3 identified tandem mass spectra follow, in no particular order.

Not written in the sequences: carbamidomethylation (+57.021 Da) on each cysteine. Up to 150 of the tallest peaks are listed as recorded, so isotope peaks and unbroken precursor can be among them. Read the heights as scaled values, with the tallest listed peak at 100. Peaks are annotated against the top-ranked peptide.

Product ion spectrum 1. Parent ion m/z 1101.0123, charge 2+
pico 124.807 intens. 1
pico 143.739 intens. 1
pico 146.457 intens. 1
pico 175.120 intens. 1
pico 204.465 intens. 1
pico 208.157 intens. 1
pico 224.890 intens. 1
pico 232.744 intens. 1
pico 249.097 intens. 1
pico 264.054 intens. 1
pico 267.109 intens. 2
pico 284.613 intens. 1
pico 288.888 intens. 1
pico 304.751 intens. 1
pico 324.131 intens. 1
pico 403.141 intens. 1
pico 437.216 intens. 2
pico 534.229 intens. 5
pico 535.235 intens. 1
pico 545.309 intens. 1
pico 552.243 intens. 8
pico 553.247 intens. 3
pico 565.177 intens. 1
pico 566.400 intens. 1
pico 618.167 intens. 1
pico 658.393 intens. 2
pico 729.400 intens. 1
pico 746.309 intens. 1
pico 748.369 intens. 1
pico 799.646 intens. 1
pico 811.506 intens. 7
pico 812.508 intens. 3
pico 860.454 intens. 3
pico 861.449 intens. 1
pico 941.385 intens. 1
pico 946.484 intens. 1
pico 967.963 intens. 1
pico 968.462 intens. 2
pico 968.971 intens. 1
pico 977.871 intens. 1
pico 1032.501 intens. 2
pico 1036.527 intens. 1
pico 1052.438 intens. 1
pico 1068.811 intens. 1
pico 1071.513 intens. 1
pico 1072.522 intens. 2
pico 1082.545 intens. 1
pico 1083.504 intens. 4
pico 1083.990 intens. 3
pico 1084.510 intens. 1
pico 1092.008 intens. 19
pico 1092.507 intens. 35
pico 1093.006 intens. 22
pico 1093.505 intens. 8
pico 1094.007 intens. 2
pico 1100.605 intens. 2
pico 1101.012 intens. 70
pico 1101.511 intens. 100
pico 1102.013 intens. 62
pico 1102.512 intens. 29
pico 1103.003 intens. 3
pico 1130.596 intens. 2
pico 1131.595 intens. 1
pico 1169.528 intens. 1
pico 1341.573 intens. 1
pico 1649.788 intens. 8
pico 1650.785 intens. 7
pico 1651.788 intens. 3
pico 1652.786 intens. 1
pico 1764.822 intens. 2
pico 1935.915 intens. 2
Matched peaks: y1 +R (175.120), y4 +QLE (545.309), y5 +L (658.393), y7 +SD (860.454), y9 +GD (1032.501), y15 (1649.788), y16 +D (1764.822), y18 2+ +GI (967.963), b2 +EH (267.109), b3 +G (324.131), b4 +I (437.216), b5 +D (552.243), b11 (1169.528), b13 +GD (1341.573), b2-H2O (249.097), b5-H2O (534.229), b10-H2O (1052.438), precursor-H2O 2+ (1092.008), precursor-NH3 2+ (1092.507), precursor 2+ (1101.012), b5-H2O M+1 (535.235), b5 M+1 (553.247), y18 2+ M+1 (968.462), y18 2+ M+2 (968.971), precursor-NH3 2+ M+1 (1093.006), precursor-NH3 2+ M+2 (1093.505), precursor-NH3 2+ M+3 (1094.007), precursor 2+ M+1 (1101.511), precursor 2+ M+2 (1102.013), precursor 2+ M+3 (1102.512), y15 M+1 (1650.785), y15 M+2 (1651.788), y15 M+3 (1652.786)
First choice: EHGIDPSGNYVGDSDLQLER [0.90]

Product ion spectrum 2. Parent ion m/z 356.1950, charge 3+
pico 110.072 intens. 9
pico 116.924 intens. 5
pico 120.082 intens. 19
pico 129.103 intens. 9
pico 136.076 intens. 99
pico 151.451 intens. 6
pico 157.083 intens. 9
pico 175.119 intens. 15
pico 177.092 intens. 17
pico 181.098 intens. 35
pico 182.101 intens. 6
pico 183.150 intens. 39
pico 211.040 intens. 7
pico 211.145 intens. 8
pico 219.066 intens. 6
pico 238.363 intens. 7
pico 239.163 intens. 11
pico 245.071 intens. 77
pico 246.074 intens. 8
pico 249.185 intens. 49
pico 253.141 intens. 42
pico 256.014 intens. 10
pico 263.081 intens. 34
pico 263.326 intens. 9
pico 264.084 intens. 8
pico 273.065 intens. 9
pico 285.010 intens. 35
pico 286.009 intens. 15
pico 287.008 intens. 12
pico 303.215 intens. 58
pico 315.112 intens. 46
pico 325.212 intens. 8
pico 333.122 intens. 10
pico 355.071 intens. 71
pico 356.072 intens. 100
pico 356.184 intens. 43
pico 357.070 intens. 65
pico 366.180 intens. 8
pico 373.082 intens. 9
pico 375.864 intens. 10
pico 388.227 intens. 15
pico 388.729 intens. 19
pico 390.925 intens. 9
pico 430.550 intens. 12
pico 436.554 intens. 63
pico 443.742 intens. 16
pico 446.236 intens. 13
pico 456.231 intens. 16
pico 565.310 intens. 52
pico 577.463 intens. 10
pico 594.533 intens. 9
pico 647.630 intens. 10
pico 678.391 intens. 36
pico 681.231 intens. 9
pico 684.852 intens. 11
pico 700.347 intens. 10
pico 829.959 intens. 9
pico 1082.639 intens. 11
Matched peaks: y1 +R (175.119), y2 +K (303.215), y4 +FD (565.310), y5 +L (678.391), y6 2+ +P (388.227), y7-NH3 2+ (443.742), immonium F (120.082), immonium Y (136.076)
First choice: YQPLFDKR [0.99]

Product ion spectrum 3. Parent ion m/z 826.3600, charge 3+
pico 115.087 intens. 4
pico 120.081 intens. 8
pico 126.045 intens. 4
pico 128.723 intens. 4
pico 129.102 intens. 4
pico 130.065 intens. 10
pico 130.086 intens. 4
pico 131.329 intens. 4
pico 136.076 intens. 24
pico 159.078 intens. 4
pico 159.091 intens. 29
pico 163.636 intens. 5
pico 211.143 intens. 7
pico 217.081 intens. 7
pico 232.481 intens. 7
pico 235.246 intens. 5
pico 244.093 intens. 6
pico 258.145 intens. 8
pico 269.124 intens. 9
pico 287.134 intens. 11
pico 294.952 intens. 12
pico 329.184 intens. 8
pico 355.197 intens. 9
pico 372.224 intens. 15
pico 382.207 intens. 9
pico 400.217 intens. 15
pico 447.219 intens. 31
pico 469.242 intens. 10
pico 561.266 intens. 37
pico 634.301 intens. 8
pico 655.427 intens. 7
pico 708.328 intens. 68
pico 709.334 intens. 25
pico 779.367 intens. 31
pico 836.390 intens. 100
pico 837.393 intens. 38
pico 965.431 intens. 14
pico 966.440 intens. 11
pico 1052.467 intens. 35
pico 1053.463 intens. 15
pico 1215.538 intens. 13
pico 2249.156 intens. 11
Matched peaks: y4 (447.219), y5 +N (561.266), y6 +F (708.328), y7 +A (779.367), y8 +G (836.390), y9 +E (965.431), y10 +S (1052.467), y11 +Y (1215.538), b4 (287.134), b5 +I (400.217), y1-H2O (129.102), y1-NH3 (130.086), y2-H2O (258.145), b4-H2O (269.124), b5-H2O (382.207), b6-H2O (469.242), a2 (115.087), a5 (372.224), int(SE) (217.081), int(NE) (244.093), int(ASGI) (329.184), immonium F (120.081), immonium Y (136.076), immonium W (159.091), y6 M+1 (709.334), y8 M+1 (837.393), y9 M+1 (966.440), y10 M+1 (1053.463)
First choice: AASGISGSM[Oxidation]GPGSWYSEGAFNGNEK [0.90]

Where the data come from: The sample analysed here came from Homo sapiens. Fragmentation | HCD.